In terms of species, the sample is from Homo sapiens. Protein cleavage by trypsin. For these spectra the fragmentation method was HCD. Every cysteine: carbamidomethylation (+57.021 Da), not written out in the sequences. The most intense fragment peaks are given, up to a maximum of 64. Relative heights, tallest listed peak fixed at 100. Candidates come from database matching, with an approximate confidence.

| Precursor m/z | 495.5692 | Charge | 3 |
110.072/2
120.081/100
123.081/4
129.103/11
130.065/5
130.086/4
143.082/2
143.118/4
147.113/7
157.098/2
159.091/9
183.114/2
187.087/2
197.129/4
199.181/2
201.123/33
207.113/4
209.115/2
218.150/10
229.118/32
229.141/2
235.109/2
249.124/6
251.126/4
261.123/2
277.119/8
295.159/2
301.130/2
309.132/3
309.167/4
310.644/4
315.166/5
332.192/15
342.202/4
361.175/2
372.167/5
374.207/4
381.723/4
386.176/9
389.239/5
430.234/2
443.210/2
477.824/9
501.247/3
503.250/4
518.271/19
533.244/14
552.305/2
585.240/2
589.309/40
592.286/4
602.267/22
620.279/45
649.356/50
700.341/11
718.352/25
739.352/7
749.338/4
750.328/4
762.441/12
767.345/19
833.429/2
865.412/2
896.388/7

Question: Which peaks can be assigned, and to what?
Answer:
147.113 y1
218.150 y2
332.192 y3
518.271 y4
589.309 y5
295.159 y5++
718.352 y6
865.412 y7
386.176 b3
533.244 b4
620.279 b5
310.644 b5++
767.345 b6
896.388 b7
129.103 y1-H2O
130.086 y1-NH3
201.123 y2-NH3
315.166 y3-NH3
501.247 y4-NH3
251.126 y4-NH3++
700.341 y6-H2O
602.267 b5-H2O
749.338 b6-H2O
750.328 b6-NH3
229.141 a2
592.286 a5
739.352 a6
207.113 FS-CO internal
235.109 FS internal
249.124 EF-CO internal
277.119 EF internal
301.130 WN internal
372.167 AWN internal
120.081 imm F
159.091 imm W

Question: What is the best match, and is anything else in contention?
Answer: [+43.0058]-GREFSFEAWNAK - almost certain, 99%